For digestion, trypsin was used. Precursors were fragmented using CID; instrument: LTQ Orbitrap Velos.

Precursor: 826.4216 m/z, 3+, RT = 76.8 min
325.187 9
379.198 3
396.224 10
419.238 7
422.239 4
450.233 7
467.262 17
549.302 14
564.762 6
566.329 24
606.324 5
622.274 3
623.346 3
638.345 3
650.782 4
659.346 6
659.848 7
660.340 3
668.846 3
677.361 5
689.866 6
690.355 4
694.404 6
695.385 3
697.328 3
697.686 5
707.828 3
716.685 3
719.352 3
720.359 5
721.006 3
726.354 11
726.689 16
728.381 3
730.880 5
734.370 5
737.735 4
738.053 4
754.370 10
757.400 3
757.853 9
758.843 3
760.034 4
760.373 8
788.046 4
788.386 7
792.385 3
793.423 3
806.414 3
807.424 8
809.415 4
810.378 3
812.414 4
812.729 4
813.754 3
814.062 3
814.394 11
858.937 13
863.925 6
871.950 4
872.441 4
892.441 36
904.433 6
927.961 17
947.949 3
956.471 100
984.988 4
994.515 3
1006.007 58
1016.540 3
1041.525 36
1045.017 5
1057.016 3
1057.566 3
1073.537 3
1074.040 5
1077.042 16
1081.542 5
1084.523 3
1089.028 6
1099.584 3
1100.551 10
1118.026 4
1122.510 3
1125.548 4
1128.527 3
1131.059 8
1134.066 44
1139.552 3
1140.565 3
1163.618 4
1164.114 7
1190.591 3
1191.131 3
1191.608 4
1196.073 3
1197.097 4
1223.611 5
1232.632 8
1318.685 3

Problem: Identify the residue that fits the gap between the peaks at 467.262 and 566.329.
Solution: The separation is 99.067, consistent with valine (V) at residue mass 99.068.

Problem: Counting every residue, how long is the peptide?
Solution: Its length is 26 residues.

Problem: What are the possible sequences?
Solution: PLNAAVGAGVLTLGDSHGGAIEQCAR (99%)

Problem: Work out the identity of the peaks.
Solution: {"719.352": "y6", "904.433": "y9", "1128.527": "y11", "564.762": "y11++", "622.274": "y12++", "650.782": "y13++", "757.853": "y15++", "814.394": "y16++", "863.925": "y17++", "892.441": "y18++", "927.961": "y19++", "956.471": "y20++", "1006.007": "y21++", "1041.525": "y22++", "1077.042": "y23++", "1134.066": "y24++", "1190.591": "y25++", "325.187": "b3", "396.224": "b4", "467.262": "b5", "566.329": "b6", "623.346": "b7", "947.949": "y20-NH3++", "1125.548": "y24-NH3++", "379.198": "b4-NH3", "450.233": "b5-NH3", "549.302": "b6-NH3", "606.324": "b7-NH3", "677.361": "b8-NH3", "734.370": "b9-NH3", "807.424": "b18-NH3++"}

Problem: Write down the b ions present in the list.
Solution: b3, b4, b5, b6 and b7.

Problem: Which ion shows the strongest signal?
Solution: Ion y20++ is the peak at m/z 956.471: the last 20 residues (GAGVLTLGDSHGGAIEQCAR), charge 2+.

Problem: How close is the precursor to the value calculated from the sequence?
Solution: Against the calculated m/z of 826.4237, the error is -2.5 ppm.